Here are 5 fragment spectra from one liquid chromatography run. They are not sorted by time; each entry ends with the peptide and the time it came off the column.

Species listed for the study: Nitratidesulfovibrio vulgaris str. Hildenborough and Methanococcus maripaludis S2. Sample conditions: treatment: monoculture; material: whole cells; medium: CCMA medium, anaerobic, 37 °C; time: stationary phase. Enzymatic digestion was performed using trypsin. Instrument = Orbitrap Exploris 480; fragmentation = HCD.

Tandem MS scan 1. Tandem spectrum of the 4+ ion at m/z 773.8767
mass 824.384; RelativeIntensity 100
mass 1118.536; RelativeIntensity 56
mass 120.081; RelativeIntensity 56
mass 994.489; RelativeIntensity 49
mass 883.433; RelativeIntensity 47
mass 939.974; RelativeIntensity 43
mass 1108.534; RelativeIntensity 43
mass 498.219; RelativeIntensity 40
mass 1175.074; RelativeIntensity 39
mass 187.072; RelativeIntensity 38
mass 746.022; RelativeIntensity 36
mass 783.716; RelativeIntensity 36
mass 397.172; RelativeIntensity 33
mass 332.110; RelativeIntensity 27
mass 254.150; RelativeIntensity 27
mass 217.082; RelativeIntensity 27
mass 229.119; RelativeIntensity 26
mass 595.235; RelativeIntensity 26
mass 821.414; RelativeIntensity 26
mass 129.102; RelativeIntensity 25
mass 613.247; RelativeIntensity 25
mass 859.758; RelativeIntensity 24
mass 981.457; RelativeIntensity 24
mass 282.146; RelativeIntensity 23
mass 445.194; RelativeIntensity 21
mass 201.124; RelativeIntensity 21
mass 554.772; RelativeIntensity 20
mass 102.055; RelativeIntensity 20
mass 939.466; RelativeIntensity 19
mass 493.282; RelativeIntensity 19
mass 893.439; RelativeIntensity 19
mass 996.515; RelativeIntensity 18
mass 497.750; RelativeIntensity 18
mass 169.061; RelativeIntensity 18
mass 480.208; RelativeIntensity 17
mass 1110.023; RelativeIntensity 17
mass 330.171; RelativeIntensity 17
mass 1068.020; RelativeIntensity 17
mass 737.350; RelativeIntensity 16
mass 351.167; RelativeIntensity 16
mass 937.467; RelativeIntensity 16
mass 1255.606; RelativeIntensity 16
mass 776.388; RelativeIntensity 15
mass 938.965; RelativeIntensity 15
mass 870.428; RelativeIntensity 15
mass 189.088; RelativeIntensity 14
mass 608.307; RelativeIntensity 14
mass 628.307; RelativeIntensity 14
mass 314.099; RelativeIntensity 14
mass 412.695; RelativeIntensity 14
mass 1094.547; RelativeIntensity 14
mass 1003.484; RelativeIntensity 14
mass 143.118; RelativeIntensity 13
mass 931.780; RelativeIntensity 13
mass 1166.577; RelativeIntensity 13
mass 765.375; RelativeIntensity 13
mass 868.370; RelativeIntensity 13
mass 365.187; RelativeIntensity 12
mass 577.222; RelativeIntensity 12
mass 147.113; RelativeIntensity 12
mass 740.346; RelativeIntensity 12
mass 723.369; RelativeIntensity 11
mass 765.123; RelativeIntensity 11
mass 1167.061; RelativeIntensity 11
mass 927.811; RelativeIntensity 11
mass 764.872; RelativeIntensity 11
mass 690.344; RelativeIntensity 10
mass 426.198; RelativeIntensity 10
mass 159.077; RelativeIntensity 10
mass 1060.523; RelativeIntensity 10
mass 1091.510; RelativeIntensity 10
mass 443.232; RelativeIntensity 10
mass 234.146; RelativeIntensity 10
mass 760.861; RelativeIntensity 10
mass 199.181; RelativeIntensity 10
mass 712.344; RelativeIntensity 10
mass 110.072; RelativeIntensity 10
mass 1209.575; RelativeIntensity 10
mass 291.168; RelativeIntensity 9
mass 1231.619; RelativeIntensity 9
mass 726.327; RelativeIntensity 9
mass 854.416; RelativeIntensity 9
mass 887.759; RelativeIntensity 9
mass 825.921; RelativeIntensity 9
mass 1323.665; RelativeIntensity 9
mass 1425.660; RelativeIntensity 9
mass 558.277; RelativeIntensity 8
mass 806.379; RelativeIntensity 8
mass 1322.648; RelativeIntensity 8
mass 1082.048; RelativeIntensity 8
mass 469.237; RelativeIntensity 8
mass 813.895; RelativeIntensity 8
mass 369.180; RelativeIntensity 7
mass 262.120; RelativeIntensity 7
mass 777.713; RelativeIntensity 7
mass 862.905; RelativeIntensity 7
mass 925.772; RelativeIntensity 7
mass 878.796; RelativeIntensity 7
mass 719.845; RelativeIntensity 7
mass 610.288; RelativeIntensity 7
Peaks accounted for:
* 147.113 = y1
* 234.146 = y2
* 365.187 = y3
* 493.282 = y4
* 608.307 = y5
* 737.350 = y6
* 369.180 = y6^2
* 824.384 = y7
* 412.695 = y7^2
* 937.467 = y8
* 469.237 = y8^2
* 994.489 = y9
* 497.750 = y9^2
* 1108.534 = y10
* 554.772 = y10^2
* 1255.606 = y11
* 628.307 = y11^2
* 813.895 = y14^2
* 870.428 = y15^2
* 938.965 = y16^2
* 1003.484 = y17^2
* 712.344 = y18^3
* 1118.536 = y19^2
* 746.022 = y19^3
* 1175.074 = y20^2
* 783.716 = y20^3
* 1231.619 = y21^2
* 821.414 = y21^3
* 859.758 = y22^3
* 893.439 = y23^3
* 931.780 = y24^3
* 187.072 = b2
* 862.905 = b15^2
* 129.102 = y1-H2O
* 806.379 = y7-H2O
* 1091.510 = y10-NH3
* 1110.023 = y19-NH3^2
* 169.061 = b2-H2O
* 282.146 = b3-H2O
* 397.172 = b4-H2O
* 498.219 = b5-H2O
* 613.247 = b6-H2O
* 726.327 = b7-H2O
* 102.055 = a1
* 159.077 = a2
* 189.088 = int(DT-CO)
* 201.124 = int(LS)
* 217.082 = int(DT)
* 229.119 = int(LD)
* 262.120 = int(FN)
* 314.099 = int(DTD-H2O)
* 332.110 = int(DTD)
* 445.194 = int(LDTD)
* 110.072 = immonium H
* 120.081 = immonium F
* 939.466 = y16^2 M+1
Top hit: EGLDTDLLTEEHLEELFNGLSEDKMSK
P(correct): 0.99
Runners-up: none found
RT: 45.7 min

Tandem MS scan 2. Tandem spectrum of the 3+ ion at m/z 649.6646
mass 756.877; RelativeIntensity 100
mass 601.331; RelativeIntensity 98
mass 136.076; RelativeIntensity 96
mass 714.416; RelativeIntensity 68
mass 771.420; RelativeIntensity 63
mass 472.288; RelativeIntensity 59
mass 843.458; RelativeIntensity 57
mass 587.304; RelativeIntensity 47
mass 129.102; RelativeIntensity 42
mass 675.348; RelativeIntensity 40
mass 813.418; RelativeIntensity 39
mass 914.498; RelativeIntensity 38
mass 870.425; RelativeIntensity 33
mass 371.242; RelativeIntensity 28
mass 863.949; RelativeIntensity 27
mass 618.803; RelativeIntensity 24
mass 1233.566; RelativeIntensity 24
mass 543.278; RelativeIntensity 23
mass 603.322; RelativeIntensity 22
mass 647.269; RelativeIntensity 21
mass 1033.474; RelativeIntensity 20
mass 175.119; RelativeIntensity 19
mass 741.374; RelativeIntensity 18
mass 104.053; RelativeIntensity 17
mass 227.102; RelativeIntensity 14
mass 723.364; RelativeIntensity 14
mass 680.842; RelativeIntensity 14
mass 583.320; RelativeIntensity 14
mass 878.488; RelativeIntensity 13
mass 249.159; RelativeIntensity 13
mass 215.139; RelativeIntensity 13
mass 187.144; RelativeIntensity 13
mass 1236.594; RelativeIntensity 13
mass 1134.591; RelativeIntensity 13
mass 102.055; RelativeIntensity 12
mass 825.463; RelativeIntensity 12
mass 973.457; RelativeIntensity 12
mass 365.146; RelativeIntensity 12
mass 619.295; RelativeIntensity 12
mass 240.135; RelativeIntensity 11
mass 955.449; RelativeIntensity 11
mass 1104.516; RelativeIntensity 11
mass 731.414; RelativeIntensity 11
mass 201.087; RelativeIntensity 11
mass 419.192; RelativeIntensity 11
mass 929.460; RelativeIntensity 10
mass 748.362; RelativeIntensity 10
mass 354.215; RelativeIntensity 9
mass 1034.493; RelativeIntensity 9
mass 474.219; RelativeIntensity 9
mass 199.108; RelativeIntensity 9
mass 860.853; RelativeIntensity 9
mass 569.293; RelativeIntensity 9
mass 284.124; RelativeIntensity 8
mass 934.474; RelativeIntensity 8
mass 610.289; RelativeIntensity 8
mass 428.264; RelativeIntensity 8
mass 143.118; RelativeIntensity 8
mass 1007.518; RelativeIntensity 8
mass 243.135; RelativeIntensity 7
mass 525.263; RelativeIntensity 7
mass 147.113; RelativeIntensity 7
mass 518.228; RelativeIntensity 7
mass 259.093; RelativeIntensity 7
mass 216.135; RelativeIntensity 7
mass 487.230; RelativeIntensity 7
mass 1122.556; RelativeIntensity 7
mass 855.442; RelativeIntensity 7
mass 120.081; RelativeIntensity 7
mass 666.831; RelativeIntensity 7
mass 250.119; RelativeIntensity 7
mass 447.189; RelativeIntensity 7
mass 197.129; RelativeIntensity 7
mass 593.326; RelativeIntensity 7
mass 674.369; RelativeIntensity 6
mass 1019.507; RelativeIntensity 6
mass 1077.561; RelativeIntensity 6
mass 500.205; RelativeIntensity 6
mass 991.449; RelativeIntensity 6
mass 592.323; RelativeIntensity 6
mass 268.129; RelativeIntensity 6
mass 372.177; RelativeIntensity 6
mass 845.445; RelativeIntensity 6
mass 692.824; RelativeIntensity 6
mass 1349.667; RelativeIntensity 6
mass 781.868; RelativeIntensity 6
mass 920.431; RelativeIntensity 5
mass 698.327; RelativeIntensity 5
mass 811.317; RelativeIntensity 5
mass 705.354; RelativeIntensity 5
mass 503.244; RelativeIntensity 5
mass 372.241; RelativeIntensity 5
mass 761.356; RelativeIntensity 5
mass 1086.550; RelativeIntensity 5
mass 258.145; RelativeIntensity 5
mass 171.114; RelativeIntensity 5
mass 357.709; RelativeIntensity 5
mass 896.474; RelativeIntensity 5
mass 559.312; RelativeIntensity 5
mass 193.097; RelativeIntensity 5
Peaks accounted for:
* 175.119 = y1
* 371.242 = y3
* 472.288 = y4
* 601.331 = y5
* 714.416 = y6
* 357.709 = y6^2
* 843.458 = y7
* 914.498 = y8
* 1077.561 = y9
* 1134.591 = y10
* 680.842 = y12^2
* 216.135 = b2
* 474.219 = b4
* 587.304 = b5
* 870.425 = b8
* 1104.516 = b10
* 1233.566 = b11
* 354.215 = y3-NH3
* 583.320 = y5-H2O
* 199.108 = b2-NH3
* 569.293 = b5-H2O
* 559.312 = a5
* 197.129 = int(PV)
* 201.087 = int(AE)
* 215.139 = int(EI-CO)
* 227.102 = int(PE)
* 243.135 = int(EI)
* 259.093 = int(EE)
* 284.124 = int(PEG)
* 372.177 = int(EEI)
* 447.189 = int(PEGY)
* 518.228 = int(PEGYA)
* 647.269 = int(PEGYAE)
* 102.055 = immonium E
* 136.076 = immonium Y
Top hit: SKEEIPEGYAEIETPVR
P(correct): 0.99
Runners-up: none found
Further peaks fit a co-eluting peptide: KEPSTPTMTIYLNDEFKGNREK, 4+, precursor 650.33. Ions: y1 147.113, b2 258.145, b5 543.278, y5 603.322, y6 731.414, b7 741.374, y7 878.488, b10 1086.550, y9 1122.556, y10 1236.594
RT: 24.8 min

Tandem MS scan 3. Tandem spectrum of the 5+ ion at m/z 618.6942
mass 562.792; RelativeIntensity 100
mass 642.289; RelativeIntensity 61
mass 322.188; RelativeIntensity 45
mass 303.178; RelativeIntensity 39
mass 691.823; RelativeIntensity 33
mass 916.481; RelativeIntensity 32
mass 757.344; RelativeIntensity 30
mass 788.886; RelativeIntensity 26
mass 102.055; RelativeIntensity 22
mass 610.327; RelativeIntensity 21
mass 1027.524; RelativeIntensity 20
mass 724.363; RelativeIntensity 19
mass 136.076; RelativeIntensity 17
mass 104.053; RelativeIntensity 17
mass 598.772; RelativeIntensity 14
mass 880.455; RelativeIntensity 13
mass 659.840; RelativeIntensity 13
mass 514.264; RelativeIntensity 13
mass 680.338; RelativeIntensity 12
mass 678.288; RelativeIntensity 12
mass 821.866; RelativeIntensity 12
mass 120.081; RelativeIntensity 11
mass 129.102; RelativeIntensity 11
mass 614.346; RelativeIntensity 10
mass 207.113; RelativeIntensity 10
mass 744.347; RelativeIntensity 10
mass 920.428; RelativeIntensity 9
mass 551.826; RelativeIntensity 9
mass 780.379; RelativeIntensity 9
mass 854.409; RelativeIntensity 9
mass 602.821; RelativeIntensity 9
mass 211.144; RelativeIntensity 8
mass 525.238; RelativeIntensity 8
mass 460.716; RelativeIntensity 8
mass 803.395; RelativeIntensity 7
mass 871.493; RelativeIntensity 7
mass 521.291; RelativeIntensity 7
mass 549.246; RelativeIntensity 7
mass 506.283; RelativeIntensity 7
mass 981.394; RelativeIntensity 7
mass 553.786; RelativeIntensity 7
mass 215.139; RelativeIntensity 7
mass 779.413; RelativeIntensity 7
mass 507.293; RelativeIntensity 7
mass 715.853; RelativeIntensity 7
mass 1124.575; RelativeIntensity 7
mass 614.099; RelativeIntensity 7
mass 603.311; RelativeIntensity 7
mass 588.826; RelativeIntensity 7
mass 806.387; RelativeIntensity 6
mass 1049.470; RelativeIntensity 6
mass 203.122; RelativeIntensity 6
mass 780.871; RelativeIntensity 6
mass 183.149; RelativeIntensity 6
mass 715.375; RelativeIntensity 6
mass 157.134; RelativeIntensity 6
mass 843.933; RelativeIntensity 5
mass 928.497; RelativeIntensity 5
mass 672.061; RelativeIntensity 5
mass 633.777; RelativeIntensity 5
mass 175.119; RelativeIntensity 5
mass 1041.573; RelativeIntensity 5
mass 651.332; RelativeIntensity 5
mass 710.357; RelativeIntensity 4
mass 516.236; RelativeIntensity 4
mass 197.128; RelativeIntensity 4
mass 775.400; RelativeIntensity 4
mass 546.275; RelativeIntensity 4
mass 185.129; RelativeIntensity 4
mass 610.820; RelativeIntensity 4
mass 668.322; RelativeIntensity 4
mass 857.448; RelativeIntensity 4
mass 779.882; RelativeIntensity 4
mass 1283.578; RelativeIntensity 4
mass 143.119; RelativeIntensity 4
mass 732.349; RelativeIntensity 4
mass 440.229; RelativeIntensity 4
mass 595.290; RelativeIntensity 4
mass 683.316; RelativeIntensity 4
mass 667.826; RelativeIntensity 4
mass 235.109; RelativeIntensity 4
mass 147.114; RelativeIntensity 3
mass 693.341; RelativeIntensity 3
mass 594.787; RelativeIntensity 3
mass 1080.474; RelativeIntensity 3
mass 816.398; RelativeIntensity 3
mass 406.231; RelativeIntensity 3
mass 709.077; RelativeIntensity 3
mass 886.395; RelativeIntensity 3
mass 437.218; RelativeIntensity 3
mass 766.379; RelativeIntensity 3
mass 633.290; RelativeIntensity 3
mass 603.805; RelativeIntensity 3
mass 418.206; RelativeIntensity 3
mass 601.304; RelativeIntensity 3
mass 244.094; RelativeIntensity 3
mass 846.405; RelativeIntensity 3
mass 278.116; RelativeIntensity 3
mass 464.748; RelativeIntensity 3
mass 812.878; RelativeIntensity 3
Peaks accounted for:
* 175.119 = y1
* 303.178 = y2
* 418.206 = y3
* 549.246 = y4
* 678.288 = y5
* 806.387 = y6
* 920.428 = y7
* 460.716 = y7^2
* 1049.470 = y8
* 525.238 = y8^2
* 598.772 = y9^2
* 1283.578 = y10
* 642.289 = y10^2
* 691.823 = y11^2
* 757.344 = y12^2
* 821.866 = y13^2
* 886.395 = y14^2
* 185.129 = b2
* 857.448 = b8
* 928.497 = b9
* 464.748 = b9^2
* 1041.573 = b10
* 521.291 = b10^2
* 602.821 = b11^2
* 659.840 = b12^2
* 440.229 = b12^3
* 724.363 = b13^2
* 788.886 = b14^2
* 854.409 = b15^2
* 516.236 = y8-H2O^2
* 633.290 = y10-H2O^2
* 633.777 = y10-NH3^2
* 683.316 = y11-NH3^2
* 651.332 = b12-NH3^2
* 715.853 = b13-NH3^2
* 779.882 = b14-H2O^2
* 780.379 = b14-NH3^2
* 157.134 = a2
* 207.113 = int(SF-CO)
* 235.109 = int(SF)
* 244.094 = int(NE)
* 278.116 = int(YN)
* 102.055 = immonium E
* 104.053 = immonium M
* 120.081 = immonium F
* 136.076 = immonium Y
Top hit: IAGRESKDAIYNEEMVSFENKEMDQR
P(correct): 0.99
Runners-up: none found
Further peaks fit a co-eluting peptide: IPFTVKDDFR, 2+, precursor 619.33. Ions: b2 211.144, y2 322.188, y3 437.218, y5 680.338, y7 880.455, b8 916.481, y8 1027.524, y9 1124.575
RT: 25.6 min

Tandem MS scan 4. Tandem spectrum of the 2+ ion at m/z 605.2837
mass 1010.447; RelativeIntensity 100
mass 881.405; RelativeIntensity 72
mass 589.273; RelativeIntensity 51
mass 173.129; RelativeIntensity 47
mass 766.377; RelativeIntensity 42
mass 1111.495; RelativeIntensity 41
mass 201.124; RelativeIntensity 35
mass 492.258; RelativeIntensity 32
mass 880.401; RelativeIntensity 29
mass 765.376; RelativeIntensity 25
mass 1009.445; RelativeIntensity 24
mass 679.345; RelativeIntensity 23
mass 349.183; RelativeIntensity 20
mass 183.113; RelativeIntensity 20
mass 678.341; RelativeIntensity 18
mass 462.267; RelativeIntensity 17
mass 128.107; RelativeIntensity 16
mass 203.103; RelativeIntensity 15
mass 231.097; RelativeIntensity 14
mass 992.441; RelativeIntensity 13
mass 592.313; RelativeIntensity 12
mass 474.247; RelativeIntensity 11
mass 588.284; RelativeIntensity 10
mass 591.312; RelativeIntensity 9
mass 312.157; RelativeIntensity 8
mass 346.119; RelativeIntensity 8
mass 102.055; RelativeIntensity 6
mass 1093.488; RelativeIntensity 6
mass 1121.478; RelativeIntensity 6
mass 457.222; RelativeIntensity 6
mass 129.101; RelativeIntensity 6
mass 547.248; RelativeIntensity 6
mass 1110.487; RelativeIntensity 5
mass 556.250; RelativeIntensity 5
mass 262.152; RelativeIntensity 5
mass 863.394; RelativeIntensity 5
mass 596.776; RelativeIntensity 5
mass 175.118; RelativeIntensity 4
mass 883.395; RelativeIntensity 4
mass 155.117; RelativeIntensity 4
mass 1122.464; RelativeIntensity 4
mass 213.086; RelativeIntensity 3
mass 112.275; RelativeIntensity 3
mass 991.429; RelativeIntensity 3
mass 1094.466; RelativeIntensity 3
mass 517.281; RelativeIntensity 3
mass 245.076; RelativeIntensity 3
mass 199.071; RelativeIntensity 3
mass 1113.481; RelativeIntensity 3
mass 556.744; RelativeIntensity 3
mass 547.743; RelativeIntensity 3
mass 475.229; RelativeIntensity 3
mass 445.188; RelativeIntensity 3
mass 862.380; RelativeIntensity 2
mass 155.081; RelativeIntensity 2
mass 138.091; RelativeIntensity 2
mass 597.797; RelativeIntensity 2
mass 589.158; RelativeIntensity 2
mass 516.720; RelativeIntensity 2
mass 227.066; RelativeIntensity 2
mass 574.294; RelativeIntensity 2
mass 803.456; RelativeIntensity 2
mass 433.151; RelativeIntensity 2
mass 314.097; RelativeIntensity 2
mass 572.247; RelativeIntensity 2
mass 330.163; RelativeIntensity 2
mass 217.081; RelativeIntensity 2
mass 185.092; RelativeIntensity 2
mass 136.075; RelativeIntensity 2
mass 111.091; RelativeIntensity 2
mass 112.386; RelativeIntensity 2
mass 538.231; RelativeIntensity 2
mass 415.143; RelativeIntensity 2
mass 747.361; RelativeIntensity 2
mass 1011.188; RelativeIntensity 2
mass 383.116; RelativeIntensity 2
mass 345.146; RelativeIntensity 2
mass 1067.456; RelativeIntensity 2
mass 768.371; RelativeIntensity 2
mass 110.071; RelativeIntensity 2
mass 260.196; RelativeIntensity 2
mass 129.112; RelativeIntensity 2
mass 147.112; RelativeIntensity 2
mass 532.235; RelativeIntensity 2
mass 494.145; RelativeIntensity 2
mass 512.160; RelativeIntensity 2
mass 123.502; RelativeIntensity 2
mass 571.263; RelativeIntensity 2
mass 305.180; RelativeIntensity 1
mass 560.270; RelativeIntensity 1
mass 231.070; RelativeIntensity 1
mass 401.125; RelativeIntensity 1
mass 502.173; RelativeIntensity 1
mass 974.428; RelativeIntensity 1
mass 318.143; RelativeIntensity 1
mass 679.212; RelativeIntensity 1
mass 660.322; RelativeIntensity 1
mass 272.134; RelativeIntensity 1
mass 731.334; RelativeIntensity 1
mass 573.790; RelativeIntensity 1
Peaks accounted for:
* 175.118 = y1
* 262.152 = y2
* 349.183 = y3
* 462.267 = y4
* 591.312 = y5
* 678.341 = y6
* 765.376 = y7
* 880.401 = y8
* 1009.445 = y9
* 1110.487 = y10
* 201.124 = b2
* 330.163 = b3
* 445.188 = b4
* 574.294 = y5-NH3
* 660.322 = y6-H2O
* 747.361 = y7-H2O
* 862.380 = y8-H2O
* 991.429 = y9-H2O
* 183.113 = b2-H2O
* 312.157 = b3-H2O
* 173.129 = a2
* 596.776 = precursor-NH3^2
* 102.055 = immonium E
* 129.112 = immonium R
Top hit: VTEDSSELSSR
P(correct): 0.99
Runners-up: none found
RT: 10.7 min

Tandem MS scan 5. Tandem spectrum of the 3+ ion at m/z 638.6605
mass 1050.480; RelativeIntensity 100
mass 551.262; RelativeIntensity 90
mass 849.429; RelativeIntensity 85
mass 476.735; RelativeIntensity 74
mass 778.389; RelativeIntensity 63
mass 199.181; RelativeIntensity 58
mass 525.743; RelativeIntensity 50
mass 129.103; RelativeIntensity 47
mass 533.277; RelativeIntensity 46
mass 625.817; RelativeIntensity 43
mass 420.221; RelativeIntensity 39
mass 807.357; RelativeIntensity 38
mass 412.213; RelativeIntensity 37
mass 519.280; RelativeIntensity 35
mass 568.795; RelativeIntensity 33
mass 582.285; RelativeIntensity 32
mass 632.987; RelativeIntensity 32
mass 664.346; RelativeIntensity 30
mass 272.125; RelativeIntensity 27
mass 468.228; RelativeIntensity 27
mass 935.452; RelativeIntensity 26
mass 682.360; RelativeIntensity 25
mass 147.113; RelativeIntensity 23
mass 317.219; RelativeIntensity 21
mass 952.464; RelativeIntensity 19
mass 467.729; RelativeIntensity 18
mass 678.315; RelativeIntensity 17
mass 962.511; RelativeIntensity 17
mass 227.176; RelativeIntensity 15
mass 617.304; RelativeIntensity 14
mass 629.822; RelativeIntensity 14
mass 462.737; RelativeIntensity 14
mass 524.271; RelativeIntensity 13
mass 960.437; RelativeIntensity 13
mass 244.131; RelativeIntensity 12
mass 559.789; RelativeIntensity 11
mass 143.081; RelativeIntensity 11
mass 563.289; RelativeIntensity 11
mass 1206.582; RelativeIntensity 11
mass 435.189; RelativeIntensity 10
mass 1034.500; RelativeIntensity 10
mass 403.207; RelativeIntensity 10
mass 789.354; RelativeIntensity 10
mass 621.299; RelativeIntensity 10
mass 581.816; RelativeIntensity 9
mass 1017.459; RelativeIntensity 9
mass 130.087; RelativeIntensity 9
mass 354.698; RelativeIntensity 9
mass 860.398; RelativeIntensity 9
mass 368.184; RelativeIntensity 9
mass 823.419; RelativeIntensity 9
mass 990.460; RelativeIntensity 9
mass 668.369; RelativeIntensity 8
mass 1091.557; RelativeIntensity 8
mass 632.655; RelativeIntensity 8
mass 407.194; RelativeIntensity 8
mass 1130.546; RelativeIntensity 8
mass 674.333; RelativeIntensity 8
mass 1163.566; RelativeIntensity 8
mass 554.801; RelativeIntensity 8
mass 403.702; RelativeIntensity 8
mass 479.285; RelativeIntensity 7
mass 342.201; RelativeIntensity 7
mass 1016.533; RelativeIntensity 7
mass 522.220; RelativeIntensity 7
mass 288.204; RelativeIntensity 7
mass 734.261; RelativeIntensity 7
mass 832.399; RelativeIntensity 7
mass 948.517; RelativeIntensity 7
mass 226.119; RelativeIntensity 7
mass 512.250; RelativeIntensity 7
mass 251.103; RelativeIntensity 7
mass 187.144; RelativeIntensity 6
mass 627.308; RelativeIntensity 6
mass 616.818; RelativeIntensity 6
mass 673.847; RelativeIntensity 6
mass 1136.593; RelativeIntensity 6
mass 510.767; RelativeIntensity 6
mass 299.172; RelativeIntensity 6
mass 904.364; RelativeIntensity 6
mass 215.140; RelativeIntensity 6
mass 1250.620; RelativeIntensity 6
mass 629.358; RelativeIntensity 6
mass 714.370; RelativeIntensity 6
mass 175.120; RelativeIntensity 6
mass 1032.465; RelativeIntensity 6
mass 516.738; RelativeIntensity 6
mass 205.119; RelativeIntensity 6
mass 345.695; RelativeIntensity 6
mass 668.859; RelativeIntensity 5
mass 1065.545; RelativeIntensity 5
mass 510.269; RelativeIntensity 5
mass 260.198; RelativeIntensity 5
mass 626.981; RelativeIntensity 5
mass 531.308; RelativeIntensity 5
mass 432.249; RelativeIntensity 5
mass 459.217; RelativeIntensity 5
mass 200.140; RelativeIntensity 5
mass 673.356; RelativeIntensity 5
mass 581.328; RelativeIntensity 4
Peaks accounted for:
* 175.120 = y1
* 420.221 = y4
* 551.262 = y5
* 664.346 = y6
* 778.389 = y7
* 849.429 = y8
* 962.511 = y9
* 1091.557 = y10
* 1206.582 = y11
* 479.285 = b4
* 354.698 = b6^2
* 823.419 = b7
* 412.213 = b7^2
* 952.464 = b8
* 476.735 = b8^2
* 1065.545 = b9
* 533.277 = b9^2
* 1136.593 = b10
* 568.795 = b10^2
* 1250.620 = b11
* 625.817 = b11^2
* 682.360 = b12^2
* 832.399 = y8-NH3
* 345.695 = b6-H2O^2
* 403.207 = b7-H2O^2
* 403.702 = b7-NH3^2
* 467.729 = b8-H2O^2
* 524.271 = b9-H2O^2
* 559.789 = b10-H2O^2
* 616.818 = b11-H2O^2
* 617.304 = b11-NH3^2
* 673.356 = b12-H2O^2
* 673.847 = b12-NH3^2
* 632.655 = precursor-H2O^3
* 632.987 = precursor-NH3^3
* 299.172 = int(IAN)
Top hit: KRGHTQDEIANIMGTSR
P(correct): 0.99
Runners-up: none found
Further peaks fit a co-eluting peptide: LIDKEDMDGLK, 2+, precursor 638.83. Ions: y1 147.113, b2 227.176, y2 260.198, y3 317.219, b3 342.201, y4 432.249, y5 563.289, y6 678.315, b6 714.370, y7 807.357, y8 935.452, b8 960.437, b9 1017.459, y9 1050.480, b10 1130.546, y10 1163.566
RT: 17.6 min